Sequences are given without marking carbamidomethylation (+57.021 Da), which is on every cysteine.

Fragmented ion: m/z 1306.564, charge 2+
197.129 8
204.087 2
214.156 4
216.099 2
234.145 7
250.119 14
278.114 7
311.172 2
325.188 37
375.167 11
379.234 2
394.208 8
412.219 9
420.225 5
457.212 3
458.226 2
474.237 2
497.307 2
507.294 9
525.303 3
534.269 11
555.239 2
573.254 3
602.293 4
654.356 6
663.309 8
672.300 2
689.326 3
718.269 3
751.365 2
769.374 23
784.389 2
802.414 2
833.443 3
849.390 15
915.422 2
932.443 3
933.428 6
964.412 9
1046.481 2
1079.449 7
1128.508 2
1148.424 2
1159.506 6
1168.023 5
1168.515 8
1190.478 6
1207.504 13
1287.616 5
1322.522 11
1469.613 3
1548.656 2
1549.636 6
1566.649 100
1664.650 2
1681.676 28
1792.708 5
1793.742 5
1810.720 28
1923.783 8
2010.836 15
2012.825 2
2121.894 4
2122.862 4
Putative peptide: NYPVQSIEDPFDQDDWENWSK
Chance of being right: 99%
Matched intensity: 79%; Cleavages seen: 18 of 20; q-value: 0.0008; Source protein: Beta-enolase isoform X1 (eno3, A0AC58IJ50); Location: 286-306; Organism: Danio rerio; Neutral mass: 2611.113 Da; Residues the ladder does not order: N1-Y2, S20-K21
What each peak is:
197.129 8 int PV
204.087 2 n/a
214.156 4 n/a
216.099 2 int QS
234.145 7 y2
250.119 14 a2
278.114 7 b2
311.172 2 n/a
325.188 37 int PVQ
375.167 11 b3
379.234 2 n/a
394.208 8 n/a
412.219 9 int PVQS
420.225 5 y3
457.212 3 b4-NH3
458.226 2 int QSIE
474.237 2 b4
497.307 2 n/a
507.294 9 n/a
525.303 3 int PVQSI
534.269 11 y4
555.239 2 n/a
573.254 3 n/a
602.293 4 b5
654.356 6 n/a
663.309 8 y5
672.300 2 b6-NH3
689.326 3 b6
718.269 3 int PFDQDD
751.365 2 n/a
769.374 23 n/a
784.389 2 n/a
802.414 2 b7
833.443 3 n/a
849.390 15 y6
915.422 2 n/a
932.443 3 n/a
933.428 6 n/a
964.412 9 y7
1046.481 2 b9
1079.449 7 y8
1128.508 2 n/a
1148.424 2 n/a
1159.506 6 y19-NH3²⁺
1168.023 5 y19²⁺
1168.515 8 y19²⁺ iso1
1190.478 6 y9-NH3
1207.504 13 y9
1287.616 5 n/a
1322.522 11 y10
1469.613 3 y11
1548.656 2 y12-H2O
1549.636 6 y12-NH3
1566.649 100 y12
1664.650 2 y13-NH3
1681.676 28 y13
1792.708 5 y14-H2O
1793.742 5 n/a
1810.720 28 y14
1923.783 8 n/a
2010.836 15 y16
2012.825 2 n/a
2121.894 4 n/a
2122.862 4 n/a

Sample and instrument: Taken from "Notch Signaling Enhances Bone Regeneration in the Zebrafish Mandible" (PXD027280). Organism of origin: Danio rerio. Conditions of this sample: material: regenerating mandible tissue. Enzyme used for proteolysis: trypsin. Acquired on Q Exactive HF. Multiply charged fragments may be listed at their singly charged m/z, since the data were charge-deconvoluted.